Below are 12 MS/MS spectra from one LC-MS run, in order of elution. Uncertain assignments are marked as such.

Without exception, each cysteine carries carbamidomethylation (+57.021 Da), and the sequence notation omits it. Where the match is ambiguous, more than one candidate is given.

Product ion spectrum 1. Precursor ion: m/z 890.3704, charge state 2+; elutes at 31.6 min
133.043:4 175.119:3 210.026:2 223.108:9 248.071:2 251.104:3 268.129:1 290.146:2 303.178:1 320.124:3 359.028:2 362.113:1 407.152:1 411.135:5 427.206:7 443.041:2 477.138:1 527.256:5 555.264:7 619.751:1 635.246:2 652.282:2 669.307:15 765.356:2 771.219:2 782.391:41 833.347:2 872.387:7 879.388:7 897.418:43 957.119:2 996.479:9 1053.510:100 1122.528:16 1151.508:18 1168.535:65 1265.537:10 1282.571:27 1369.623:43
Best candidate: SYCSNN[Deamidated]GVDLNQHDR [99%]
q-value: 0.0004
Protein: Long-chain-fatty-acid--CoA ligase (CHLRE_13g566650v5, A0A2K3CZB0)
Protein positions: 258-272
Measured neutral mass: 1778.726 Da
Peak labels: y1 at 175.119, y2 at 290.146, y3 at 427.206, y4 at 555.264, y5 at 669.307, y6 at 782.391, y7 at 897.418, y8 at 996.479, y9 at 1053.510, y9^2+ at 527.256, y10 at 1168.535, y11 at 1282.571, y12 at 1369.623, b2 at 251.104, b3 at 411.135, y5-17 at 652.282, y6-17 at 765.356, y10-17 at 1151.508, y11-17 at 1265.537, a2 at 223.108, int CS at 248.071, int CSN at 362.113, int CSNN[Deamidated] at 477.138, immonium C(cam) at 133.043

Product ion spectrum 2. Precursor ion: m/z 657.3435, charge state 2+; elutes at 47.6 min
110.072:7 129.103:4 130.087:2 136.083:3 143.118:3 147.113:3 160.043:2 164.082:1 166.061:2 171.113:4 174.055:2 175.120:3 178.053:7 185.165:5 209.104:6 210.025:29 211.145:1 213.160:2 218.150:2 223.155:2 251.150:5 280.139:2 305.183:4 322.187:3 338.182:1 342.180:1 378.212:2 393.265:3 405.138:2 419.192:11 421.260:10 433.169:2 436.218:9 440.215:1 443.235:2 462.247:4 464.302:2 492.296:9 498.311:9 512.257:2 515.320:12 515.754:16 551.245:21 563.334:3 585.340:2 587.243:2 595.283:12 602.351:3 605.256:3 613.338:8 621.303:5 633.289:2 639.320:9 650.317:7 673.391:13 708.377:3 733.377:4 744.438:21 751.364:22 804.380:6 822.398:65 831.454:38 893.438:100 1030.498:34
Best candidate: AVIHAATVDW[Dioxidation]AK [90%]
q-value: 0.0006
Protein: Uncharacterized protein (CHLRE_16g685400v5, A8ISA5)
Protein positions: 233-244
Measured neutral mass: 1312.672 Da
Peak labels: y1 at 147.113, y2 at 218.150, y3 at 436.218, y4 at 551.245, y5 at 650.317, y6 at 751.364, y7 at 822.398, y8 at 893.438, y9 at 1030.498, y9^2+ at 515.754, b2 at 171.113, b4 at 421.260, b5 at 492.296, b6 at 563.334, y1-18 at 129.103, y1-17 at 130.087, y3-17 at 419.192, y5-17 at 633.289, y7-18 at 804.380, a2 at 143.118, a5 at 464.302, int VI-28 at 185.165, int HA at 209.104, int VI at 213.160, int IH-28 at 223.155, int IH at 251.150, int HAA at 280.139, int IHA at 322.187, int DW[Dioxidation]A at 405.138, int VDW[Dioxidation] at 433.169, immonium H at 110.072

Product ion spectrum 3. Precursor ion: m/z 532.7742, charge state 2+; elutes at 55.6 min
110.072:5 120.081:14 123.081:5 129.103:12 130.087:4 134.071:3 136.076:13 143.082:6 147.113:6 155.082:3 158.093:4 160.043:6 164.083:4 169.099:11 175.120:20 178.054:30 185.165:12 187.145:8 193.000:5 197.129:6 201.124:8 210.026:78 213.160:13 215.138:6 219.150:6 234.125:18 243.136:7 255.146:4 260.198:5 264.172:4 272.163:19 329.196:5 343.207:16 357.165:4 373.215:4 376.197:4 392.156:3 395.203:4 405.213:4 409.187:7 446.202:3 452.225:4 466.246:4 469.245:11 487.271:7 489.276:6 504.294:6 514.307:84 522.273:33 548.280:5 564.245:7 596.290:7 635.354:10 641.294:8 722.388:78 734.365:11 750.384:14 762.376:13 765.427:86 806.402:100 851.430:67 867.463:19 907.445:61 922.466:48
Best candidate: AAAESLLAM[Dioxidation]R [90%]
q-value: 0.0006
Protein: FAD-binding domain-containing protein (CHLRE_16g690431v5, A8JAG1)
Protein positions: 375-384
Measured neutral mass: 1063.534 Da
Peak labels: y1 at 175.120, y3 at 409.187, y4 at 522.273, y5 at 635.354, y6 at 722.388, y7 at 851.430, y8 at 922.466, b2 at 143.082, y1-17 at 158.093, y3-17 at 392.156

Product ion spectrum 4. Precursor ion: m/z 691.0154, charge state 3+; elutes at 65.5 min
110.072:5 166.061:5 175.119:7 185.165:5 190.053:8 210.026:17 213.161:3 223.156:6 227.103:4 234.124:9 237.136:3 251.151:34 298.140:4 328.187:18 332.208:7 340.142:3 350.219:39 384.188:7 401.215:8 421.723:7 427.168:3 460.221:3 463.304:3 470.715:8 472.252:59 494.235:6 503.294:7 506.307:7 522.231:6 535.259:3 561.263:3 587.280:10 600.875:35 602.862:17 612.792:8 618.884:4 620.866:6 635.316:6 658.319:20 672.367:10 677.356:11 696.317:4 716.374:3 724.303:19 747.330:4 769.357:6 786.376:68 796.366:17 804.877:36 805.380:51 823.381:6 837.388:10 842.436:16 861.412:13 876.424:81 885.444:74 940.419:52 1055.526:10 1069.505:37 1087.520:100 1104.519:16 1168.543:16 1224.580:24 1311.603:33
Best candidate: LHVLPEASHW[Oxidation]VQADAPER [90%]
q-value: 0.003
Protein: AB hydrolase-1 domain-containing protein (CHLRE_12g540550v5, A0A2K3D6X9)
Protein positions: 348-365
Measured neutral mass: 2070.024 Da
Peak labels: y1 at 175.119, y3 at 401.215, y4 at 472.252, y5 at 587.280, y6 at 658.319, y7 at 786.376, y8 at 885.444, y9 at 1087.520, y10 at 1224.580, y10^2+ at 612.792, y11 at 1311.603, y14^2+ at 804.877, y15^2+ at 861.412, b2 at 251.151, b3 at 350.219, b4 at 463.304, y3-17 at 384.188, y7-17 at 769.357, y9-18 at 1069.505, y9-18^2+ at 535.259, y14-17^2+ at 796.366, b3-18 at 332.208, a2 at 223.156, int VL-28 at 185.165, int VL at 213.161, int PE at 227.103, int HV at 237.136, int PEA at 298.140, int HW[Oxidation] at 340.142, int PEASH at 522.231, int PEASHW[Oxidation] at 724.303, immonium H at 110.072, y14^2+ iso1 at 805.380

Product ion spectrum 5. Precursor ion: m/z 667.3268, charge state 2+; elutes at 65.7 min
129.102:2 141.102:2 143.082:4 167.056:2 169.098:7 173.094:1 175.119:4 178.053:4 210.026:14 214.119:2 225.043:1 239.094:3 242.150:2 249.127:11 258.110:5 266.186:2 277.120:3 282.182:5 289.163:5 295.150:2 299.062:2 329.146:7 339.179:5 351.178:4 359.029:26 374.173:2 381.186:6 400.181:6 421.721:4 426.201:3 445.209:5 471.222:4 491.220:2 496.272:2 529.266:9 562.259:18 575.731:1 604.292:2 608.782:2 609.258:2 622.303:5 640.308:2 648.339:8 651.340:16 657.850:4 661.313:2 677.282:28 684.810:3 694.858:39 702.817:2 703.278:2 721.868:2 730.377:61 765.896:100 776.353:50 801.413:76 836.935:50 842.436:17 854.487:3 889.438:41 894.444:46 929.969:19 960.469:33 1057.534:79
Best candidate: M[Dioxidation]LPAIVDASDNR [80%]; else none of these [20%]
Measured neutral mass: 1332.639 Da
Peak labels: y1 at 175.119, y2 at 289.163, y4 at 491.220, y5 at 562.259, y6 at 677.282, y7 at 776.353, y8 at 889.438, y9 at 960.469, y10 at 1057.534, y10^2+ at 529.266, b2 at 277.120, b3 at 374.173, b4 at 445.209, a2 at 249.127, int LPA at 282.182

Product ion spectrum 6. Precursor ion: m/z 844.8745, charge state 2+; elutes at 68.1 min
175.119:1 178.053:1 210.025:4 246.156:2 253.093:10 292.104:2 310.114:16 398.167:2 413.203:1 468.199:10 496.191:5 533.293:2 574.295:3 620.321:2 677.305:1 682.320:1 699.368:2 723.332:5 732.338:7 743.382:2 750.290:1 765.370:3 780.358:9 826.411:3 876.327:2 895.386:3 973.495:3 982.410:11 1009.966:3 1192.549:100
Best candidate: DHGWPISDCSSEGLK picked at isotope +1 [99%]
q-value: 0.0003
Protein: Terpene cyclase/mutase family member (CHLRE_01g011100v5, A0A2K3E5J2)
Protein positions: 475-489
Measured neutral mass: 1687.734 Da (M+1 peak)
Peak labels: y5 at 533.293, y6 at 620.321, y7 at 780.358, y8 at 895.386, y9 at 982.410, y11 at 1192.549, b2 at 253.093, b3 at 310.114, b4 at 496.191, b3-18 at 292.104, a4 at 468.199, int PISD at 413.203

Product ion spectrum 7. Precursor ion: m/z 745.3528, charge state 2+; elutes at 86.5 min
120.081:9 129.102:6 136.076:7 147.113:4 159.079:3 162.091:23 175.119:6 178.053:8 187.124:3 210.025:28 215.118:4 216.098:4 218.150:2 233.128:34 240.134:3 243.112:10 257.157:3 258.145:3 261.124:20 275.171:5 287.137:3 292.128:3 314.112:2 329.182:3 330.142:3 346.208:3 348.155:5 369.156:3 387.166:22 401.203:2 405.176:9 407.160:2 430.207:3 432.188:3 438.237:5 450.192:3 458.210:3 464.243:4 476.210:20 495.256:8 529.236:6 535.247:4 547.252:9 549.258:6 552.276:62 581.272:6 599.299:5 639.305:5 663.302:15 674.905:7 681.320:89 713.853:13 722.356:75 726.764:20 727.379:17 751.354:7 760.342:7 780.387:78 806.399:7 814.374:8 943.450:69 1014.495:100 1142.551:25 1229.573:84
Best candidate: [Acetyl]-FASGAAYVEGGYQK [75%]; else none of these [25%]
Measured neutral mass: 1488.691 Da
Peak labels: y1 at 147.113, y2 at 275.171, y3 at 438.237, y4 at 495.256, y5 at 552.276, y6 at 681.320, y7 at 780.387, y8 at 943.450, y9 at 1014.495, y11 at 1142.551, y12 at 1229.573, b2 at 261.124, b3 at 348.155, b4 at 405.176, b5 at 476.210, b6 at 547.252, y1-18 at 129.102, y2-17 at 258.145, y5-17 at 535.247, y6-18 at 663.302, b2-18 at 243.112, b3-18 at 330.142, b4-18 at 387.166, b6-18 at 529.236, a1 at 162.091, a2 at 233.128, int ASG at 216.098, int ASGA at 287.137, int YQ at 292.128, immonium F at 120.081, immonium Y at 136.076

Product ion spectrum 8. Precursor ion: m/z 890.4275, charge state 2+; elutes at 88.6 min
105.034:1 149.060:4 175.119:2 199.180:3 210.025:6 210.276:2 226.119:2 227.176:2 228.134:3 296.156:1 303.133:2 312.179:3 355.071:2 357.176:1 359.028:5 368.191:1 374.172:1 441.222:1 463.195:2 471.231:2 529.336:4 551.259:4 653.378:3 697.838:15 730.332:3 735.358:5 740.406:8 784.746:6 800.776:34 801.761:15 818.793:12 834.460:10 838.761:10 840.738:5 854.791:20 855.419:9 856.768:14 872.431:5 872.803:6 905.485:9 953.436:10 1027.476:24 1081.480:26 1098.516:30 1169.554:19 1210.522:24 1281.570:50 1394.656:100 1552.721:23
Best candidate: VQASLAEGASLSDAW[Dioxidation]SR [85%]; else none of these [15%]
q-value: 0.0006
Protein: Photosystem II CP47 reaction center protein (psbB, P37255)
Protein positions: 288-304
Measured neutral mass: 1778.840 Da
Peak labels: y1 at 175.119, y4 at 551.259, y8 at 953.436, y10 at 1081.480, y11 at 1210.522, y12 at 1281.570, y13 at 1394.656, y13^2+ at 697.838, y15 at 1552.721, b2 at 228.134, y3-17 at 463.195, b4-18 at 368.191

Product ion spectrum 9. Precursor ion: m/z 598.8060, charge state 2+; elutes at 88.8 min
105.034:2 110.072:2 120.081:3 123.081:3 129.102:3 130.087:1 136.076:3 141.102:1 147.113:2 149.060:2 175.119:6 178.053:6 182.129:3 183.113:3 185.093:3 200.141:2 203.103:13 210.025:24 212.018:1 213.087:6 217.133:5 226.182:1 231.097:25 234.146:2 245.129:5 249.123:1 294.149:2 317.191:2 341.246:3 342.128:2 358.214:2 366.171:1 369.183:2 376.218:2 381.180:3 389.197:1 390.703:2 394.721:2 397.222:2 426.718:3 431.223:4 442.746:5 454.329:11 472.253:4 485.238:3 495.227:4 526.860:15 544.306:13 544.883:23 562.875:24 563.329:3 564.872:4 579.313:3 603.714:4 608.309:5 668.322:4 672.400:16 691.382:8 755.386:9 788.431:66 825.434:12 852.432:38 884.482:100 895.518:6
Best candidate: TELPFLNSM[Oxidation]K picked at isotope +1 [99%]
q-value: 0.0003
Protein: V-type proton ATPase subunit a (CHLRE_04g220350v5, A0A2K3DU84)
Protein positions: 568-577
Measured neutral mass: 1195.597 Da (M+1 peak)
Peak labels: y1 at 147.113, y2 at 294.149, y3 at 381.180, y4 at 495.227, y5 at 608.309, y6 at 755.386, y7 at 852.432, y7^2+ at 426.718, b2 at 231.097, y1-18 at 129.102, y1-17 at 130.087, y4-64 at 431.223, y5-64 at 544.306, y6-64 at 691.382, y6-18^2+ at 369.183, y7-64 at 788.431, y7-64^2+ at 394.721, b2-18 at 213.087, a2 at 203.103, int LPF at 358.214, int PFLN at 472.253, immonium F at 120.081

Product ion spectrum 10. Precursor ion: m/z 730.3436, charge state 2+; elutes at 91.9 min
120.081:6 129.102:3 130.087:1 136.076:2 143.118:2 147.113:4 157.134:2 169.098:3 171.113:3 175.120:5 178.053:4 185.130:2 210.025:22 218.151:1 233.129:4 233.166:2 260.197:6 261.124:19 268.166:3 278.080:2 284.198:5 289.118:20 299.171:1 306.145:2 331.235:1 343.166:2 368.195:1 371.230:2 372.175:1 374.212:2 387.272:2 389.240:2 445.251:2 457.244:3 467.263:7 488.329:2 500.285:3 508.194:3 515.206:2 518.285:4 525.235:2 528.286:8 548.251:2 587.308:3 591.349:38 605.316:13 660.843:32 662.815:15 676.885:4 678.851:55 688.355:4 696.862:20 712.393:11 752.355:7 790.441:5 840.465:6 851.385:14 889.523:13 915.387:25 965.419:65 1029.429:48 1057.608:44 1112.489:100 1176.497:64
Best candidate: LGIFNM[Dioxidation]M[Oxidation]SEELK [90%]
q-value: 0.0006
Protein: Mitochondrial substrate carrier protein (CHLRE_16g672650v5, A0A2K3CVN0)
Protein positions: 60-71
Measured neutral mass: 1458.673 Da
Peak labels: y1 at 147.113, y2 at 260.197, y3 at 389.240, y4 at 518.285, y5 at 605.316, y6 at 752.355, y7 at 915.387, y8 at 1029.429, y9 at 1176.497, b2 at 171.113, b3 at 284.198, y1-18 at 129.102, y1-17 at 130.087, y3-18 at 371.230, y5-18 at 587.308, y6-64 at 688.355, y7-64 at 851.385, y9-64 at 1112.489, b5-17 at 528.286, a2 at 143.118, int EEL at 372.175, immonium F at 120.081

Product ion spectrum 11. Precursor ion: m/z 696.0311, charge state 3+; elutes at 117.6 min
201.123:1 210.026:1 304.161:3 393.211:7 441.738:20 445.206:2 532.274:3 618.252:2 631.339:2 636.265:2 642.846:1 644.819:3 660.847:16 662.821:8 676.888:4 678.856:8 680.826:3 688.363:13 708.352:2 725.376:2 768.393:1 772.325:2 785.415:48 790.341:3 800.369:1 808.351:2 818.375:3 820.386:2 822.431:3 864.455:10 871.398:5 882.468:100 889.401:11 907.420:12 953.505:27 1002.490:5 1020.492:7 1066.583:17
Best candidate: VTADW[Trp->Kynurenin]TGTAILAPPGVVEER [80%]; else none of these [20%]
Measured neutral mass: 2085.071 Da
Peak labels: y2 at 304.161, y4 at 532.274, y5 at 631.339, y6 at 688.363, y7 at 785.415, y7^2+ at 393.211, y8 at 882.468, y8^2+ at 441.738, y9 at 953.505, y10 at 1066.583, b2 at 201.123, b9 at 907.420, b10 at 1020.492, y7-17 at 768.393, y8-18 at 864.455, b8-18 at 818.375, b9-18 at 889.401, b10-18 at 1002.490

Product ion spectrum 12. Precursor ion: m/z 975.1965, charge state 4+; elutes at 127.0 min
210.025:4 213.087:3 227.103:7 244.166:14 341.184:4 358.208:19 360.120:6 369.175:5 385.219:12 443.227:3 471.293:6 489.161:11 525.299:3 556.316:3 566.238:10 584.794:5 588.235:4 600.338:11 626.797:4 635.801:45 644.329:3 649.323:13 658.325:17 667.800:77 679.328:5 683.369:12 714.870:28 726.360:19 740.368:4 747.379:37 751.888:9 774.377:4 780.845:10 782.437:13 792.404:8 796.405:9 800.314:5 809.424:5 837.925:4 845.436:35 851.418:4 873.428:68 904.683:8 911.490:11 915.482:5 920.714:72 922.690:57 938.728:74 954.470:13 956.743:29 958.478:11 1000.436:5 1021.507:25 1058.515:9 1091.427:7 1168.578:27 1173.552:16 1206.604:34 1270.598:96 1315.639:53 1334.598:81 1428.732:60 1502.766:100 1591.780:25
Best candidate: VERPPM[Oxidation]FPPTFLYTQSWEDPEPDM[Dioxidation]EVMEINPK [20%]; else VERPPM[Oxidation]FPPTFLYTQSWEDPEPDMEVM[Dioxidation]EINPK [20%]; else none of these [60%]
The site of the modification is ambiguous.
Measured neutral mass: 3896.757 Da
Peak labels (first sequence): y2 at 244.166, y3 at 358.208, y4 at 471.293, y5 at 600.338, y11 at 1334.598, y11^2+ at 667.800, y13^2+ at 780.845, b3 at 385.219, b6 at 726.360, b7 at 873.428, b10 at 1168.578, b10^2+ at 584.794, b11 at 1315.639, b11^2+ at 658.325, b12 at 1428.732, b12^2+ at 714.870, b13 at 1591.780, b13^2+ at 796.405, b16^2+ at 954.470, y3-17 at 341.184, b7-64 at 809.424, b11-18^2+ at 649.323, b14-18^2+ at 837.925, a7 at 845.436, int DP at 213.087, int PE at 227.103, int FPPT at 443.227, int PPTFL at 556.316

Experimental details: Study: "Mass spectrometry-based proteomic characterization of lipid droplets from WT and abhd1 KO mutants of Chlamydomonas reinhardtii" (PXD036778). This one is from Chlamydomonas reinhardtii. Lipid droplets were isolated from nitrogen-starved Chlamydomonas reinhardtii wild type and two abhd1 insertional knockout mutants. Label-free proteomics compares the LD protein composition between the mutants and wild type, with three replicates each. The proteins underwent trypsin digestion. Acquired on Q Exactive HF.